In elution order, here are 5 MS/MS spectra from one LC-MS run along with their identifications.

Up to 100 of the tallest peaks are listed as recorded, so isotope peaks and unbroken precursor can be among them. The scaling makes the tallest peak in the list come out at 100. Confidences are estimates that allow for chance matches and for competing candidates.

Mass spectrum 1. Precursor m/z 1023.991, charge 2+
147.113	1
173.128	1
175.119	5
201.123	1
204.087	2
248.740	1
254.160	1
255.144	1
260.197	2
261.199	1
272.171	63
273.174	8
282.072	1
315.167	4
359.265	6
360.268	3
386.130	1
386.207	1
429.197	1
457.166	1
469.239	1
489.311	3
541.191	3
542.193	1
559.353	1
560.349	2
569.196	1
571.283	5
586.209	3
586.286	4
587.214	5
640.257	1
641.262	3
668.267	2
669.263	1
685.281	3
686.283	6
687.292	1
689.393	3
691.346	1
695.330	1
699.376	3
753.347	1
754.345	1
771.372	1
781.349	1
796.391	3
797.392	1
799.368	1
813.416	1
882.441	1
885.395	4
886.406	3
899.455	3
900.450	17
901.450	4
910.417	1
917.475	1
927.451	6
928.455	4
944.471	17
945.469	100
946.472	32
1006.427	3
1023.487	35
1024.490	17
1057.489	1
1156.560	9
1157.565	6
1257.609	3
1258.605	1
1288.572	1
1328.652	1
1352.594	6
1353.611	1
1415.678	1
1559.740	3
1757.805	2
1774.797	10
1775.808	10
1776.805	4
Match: TVNATGSSATPGSTDKPSDPR picked at isotope +1 (high, 99%)
Backbone bonds with an ion: 12 of 20; Observed mass: 2045.967 Da (M+1 peak); Stretches of unproven order: T1-V2, G6-S7, P11-D15, P17-D19
Annotated peaks: 272.171 y2 | 1023.487 p²⁺ | 1774.797 b19 | 1775.808 b19 13C | 1156.560 y11 | 273.174 y2 13C | 1157.565 y11 13C | 175.119 y1 | 571.283 y5 | 315.167 b3 | 586.286 int(PGSTDK) | 1776.805 b19 13C2 | 699.376 y6 | 1257.609 y12 | 796.391 y7-H2O | 1559.740 y16 | 1258.605 y12 13C | 1328.652 y13 | 771.372 b9-H2O | 1415.678 y14 | 797.392 y7-H2O 13C | 173.128 a2 | 469.239 b5-H2O | 201.123 b2 | 254.160 y2-H2O | 386.207 b4 | 255.144 y2-NH3

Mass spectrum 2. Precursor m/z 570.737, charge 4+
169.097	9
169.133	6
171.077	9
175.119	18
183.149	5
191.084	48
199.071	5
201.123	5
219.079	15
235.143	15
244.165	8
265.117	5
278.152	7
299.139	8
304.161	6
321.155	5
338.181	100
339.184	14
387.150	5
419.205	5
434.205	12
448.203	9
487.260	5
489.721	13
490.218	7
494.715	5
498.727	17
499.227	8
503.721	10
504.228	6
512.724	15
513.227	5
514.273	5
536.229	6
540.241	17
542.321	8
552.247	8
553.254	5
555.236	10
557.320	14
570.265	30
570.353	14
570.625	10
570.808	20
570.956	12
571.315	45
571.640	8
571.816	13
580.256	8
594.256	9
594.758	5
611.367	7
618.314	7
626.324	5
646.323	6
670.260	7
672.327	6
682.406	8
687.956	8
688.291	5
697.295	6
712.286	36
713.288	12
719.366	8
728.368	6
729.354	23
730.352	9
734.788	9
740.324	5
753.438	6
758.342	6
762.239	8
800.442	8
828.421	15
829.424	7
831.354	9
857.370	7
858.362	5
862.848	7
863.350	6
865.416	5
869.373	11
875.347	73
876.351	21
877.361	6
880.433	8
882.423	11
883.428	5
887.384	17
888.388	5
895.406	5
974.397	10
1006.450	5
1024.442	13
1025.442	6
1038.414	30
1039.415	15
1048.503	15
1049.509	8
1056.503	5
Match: SMESN[Deamidated]GRPASSHYYGDSDYR (fairly high, 85%); else something else (very low, 15%)
Backbone bonds with an ion: 7 of 19; Observed mass: 2278.919 Da; Stretches of unproven order: S1-M2, E3-H12, G15-D16, S17-D18
Annotated peaks: 338.181 y2 | 875.347 y7 | 191.084 a2 | 712.286 y6 | 1038.414 y8 | 876.351 y7 13C | 175.119 y1 | 540.241 y4 | 219.079 b2 | 1039.415 y8 13C | 339.184 y2 13C | 713.288 y6 13C | 687.956 y18³⁺ | 857.370 y15-NH3²⁺ | 877.361 y7 13C2 | 321.155 y2-NH3 | 688.291 y18³⁺ 13C

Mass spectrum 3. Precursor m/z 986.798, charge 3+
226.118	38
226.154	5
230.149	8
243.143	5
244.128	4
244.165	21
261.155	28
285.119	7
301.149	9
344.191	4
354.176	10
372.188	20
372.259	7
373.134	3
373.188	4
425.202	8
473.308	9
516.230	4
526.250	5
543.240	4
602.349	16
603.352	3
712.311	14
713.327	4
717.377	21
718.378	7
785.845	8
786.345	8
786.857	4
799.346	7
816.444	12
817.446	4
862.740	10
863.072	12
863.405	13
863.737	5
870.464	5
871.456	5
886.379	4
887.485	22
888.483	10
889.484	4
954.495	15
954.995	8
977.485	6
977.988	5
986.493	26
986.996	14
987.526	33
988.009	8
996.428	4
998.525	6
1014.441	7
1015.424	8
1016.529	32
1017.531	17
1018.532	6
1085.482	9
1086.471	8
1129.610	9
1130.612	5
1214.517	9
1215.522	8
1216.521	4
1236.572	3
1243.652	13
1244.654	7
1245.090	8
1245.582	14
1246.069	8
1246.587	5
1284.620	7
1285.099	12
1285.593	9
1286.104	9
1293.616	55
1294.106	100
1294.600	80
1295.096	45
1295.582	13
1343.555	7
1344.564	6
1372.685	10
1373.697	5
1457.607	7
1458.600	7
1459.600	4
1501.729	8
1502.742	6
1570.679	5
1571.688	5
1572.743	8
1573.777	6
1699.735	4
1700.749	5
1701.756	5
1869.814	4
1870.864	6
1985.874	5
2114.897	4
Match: ATAQPPTETGESSQAEENIEAVDETKPK picked at isotope +1 (fairly high, 90%)
Backbone bonds with an ion: 15 of 27; Observed mass: 2957.372 Da (M+1 peak); Stretches of unproven order: A1-A3, P6-A15, P27-K28
Annotated peaks: 1293.616 y24²⁺ | 226.118 b3-H2O | 1016.529 y9 | 887.485 y8 | 244.165 y2 | 717.377 y6 | 372.188 b4 | 1017.531 y9 13C | 602.349 y5 | 1245.582 y23²⁺ 13C | 1243.652 y11 | 816.444 y7 | 1285.099 y24-NH3²⁺ | 354.176 b4-H2O | 1372.685 y12 | 888.483 y8 13C | 301.149 int(TAQ) | 1129.610 y10 | 1285.593 y24-NH3²⁺ 13C | 473.308 y4 | 1286.104 y24-NH3²⁺ 13C2 | 425.202 int(PPTE) | 230.149 int(TK) | 1501.729 y13 | 1245.090 y23²⁺ | 372.259 y3 | 1244.654 y11 13C | 718.378 y6 13C | 1502.742 y13 13C | 1018.532 y9 13C2 | 1373.697 y12 13C | 226.154 y2-H2O | 870.464 y8-NH3 | 526.250 int(PPTET) | 1130.612 y10 13C | 344.191 a4 | 817.446 y7 13C | 373.188 b4 13C | 244.128 b3 | 889.484 y8 13C2 | 1236.572 y23-NH3²⁺ | 603.352 y5 13C | 373.134 int(EEN)

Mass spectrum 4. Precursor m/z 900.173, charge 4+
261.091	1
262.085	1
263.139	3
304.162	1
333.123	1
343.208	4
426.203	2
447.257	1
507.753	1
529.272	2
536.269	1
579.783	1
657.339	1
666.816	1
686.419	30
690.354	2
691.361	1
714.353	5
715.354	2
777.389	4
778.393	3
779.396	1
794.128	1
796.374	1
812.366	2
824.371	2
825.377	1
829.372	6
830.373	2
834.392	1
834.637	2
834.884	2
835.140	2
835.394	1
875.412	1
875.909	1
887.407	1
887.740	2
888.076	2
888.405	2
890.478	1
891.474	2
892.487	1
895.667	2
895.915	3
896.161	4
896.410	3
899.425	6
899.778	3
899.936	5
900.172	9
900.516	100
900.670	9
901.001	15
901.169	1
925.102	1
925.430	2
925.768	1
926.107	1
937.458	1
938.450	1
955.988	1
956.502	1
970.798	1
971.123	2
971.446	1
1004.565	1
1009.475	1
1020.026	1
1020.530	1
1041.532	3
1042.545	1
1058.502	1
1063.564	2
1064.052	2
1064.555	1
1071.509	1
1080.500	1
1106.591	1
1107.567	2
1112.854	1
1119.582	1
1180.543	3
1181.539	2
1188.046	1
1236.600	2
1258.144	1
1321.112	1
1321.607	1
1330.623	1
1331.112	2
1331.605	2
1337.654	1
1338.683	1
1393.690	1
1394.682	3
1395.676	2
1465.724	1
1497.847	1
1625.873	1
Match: VYYFNHITNASQWERPSGNSSSGGKN[Deamidated]GQGEPAR picked at isotope +1 (fairly high, 90%)
Backbone bonds with an ion: 14 of 32; Observed mass: 3596.663 Da (M+1 peak); Stretches of unproven order: V1-Y2, F4-N5, T8-N19, G24-K25, G29-E30, P31-R33
Annotated peaks: 829.372 y8 | 714.353 y7 | 343.208 y3 | 896.161 p-NH3⁴⁺ 13C2 | 263.139 b2 | 895.915 p-NH3⁴⁺ 13C | 896.410 p-NH3⁴⁺ 13C3 | 887.740 y26³⁺ 13C | 830.373 y8 13C | 529.272 y5 | 834.884 y31⁴⁺ 13C2 | 812.366 y8-NH3 | 426.203 b3 | 715.354 y7 13C | 824.371 b6 | 834.637 y31⁴⁺ 13C | 925.430 y27³⁺ 13C | 835.140 y31⁴⁺ 13C3 | 888.405 y26³⁺ 13C3 | 895.667 p-NH3⁴⁺ | 888.076 y26³⁺ 13C2 | 796.374 a6 | 887.407 y26³⁺ | 937.458 b7 | 925.102 y27³⁺ | 925.768 y27³⁺ 13C2 | 1071.509 y11 | 666.816 y14²⁺ | 1330.623 y26²⁺ | 834.392 y31⁴⁺ | 657.339 y6 | 926.107 y27³⁺ 13C3 | 579.783 y12²⁺ | 536.269 y11²⁺ | 970.798 y28³⁺ | 507.753 y10²⁺ | 825.377 b6 13C

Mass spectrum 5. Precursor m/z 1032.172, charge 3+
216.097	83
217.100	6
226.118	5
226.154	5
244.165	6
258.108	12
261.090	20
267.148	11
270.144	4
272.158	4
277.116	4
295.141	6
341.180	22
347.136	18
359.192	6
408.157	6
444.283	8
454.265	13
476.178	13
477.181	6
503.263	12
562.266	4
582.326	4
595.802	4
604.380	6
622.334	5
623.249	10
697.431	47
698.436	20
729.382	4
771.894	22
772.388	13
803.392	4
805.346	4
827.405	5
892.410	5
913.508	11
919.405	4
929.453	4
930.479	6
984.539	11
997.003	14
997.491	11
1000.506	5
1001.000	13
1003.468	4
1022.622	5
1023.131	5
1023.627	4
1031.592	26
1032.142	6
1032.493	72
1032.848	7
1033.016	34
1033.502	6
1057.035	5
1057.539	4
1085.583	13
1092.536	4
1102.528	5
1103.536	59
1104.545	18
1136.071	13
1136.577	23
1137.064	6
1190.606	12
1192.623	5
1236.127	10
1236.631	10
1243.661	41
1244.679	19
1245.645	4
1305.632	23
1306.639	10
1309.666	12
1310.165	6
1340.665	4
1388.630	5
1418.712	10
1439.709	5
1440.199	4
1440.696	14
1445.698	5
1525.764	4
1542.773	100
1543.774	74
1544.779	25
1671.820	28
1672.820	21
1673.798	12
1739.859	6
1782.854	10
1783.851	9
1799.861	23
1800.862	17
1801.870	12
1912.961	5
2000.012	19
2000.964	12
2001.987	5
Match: SQMEFSISALSIQEPSN[Deamidated]GTTASEPRPLSK picked at isotope +1 (fairly high, 90%)
Backbone bonds with an ion: 19 of 28; Observed mass: 3093.494 Da (M+1 peak); Stretches of unproven order: S1-Q2, S8-A9, S16-N17, G18-T19, S22-E23, P24-R25, P26-K29
Annotated peaks: 1542.773 y15 | 216.097 b2 | 1543.774 y15 13C | 697.431 y6 | 1243.661 y12 | 1671.820 y16 | 1544.779 y15 13C2 | 1136.577 y22²⁺ 13C | 1799.861 y17 | 771.894 y15²⁺ | 1672.820 y16 13C | 698.436 y6 13C | 261.090 int(ME) | 2000.012 y19 | 347.136 b3 | 1800.862 y17 13C | 1440.696 y27²⁺ 13C2 | 476.178 b4 | 1085.583 y10 | 1001.000 y19²⁺ 13C | 1136.071 y22²⁺ | 1309.666 y25²⁺ | 258.108 int(QE) | 1801.870 y17 13C2 | 913.508 y8 | 984.539 y9 | 1236.127 y24²⁺ | 1782.854 y17-NH3 | 623.249 b5 | 1236.631 y24²⁺ 13C | 1783.851 y17-NH3 13C | 444.283 y4 | 359.192 int(SISA) | 1310.165 y25²⁺ 13C | 477.181 b4 13C | 408.157 int(MEF) | 217.100 b2 13C | 1912.961 y18 | 1439.709 y27²⁺ | 1000.506 y19²⁺ | 1445.698 y14 | 622.334 y12²⁺ | 1192.623 y23²⁺ | 1057.035 y20²⁺ | 827.405 y16-H2O²⁺ | 272.158 int(ISA) | 1057.539 y20²⁺ 13C | 1440.199 y27²⁺ 13C | 1340.665 y13-H2O | 1525.764 y15-NH3 | 277.116 int(EF) | 805.346 b7-H2O

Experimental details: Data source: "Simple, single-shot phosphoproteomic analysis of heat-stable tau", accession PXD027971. The study covers Macaca mulatta and Rattus norvegicus. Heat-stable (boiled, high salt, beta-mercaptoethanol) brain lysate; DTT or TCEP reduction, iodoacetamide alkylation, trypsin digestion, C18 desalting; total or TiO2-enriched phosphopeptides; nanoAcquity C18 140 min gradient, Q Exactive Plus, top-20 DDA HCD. Conditions of this sample: material: dorsolateral prefrontal cortex; time: 25.3 years of age; age group: aged; extract: heat-stable fraction, total lysate (unenriched). Digestion of the proteins employed trypsin.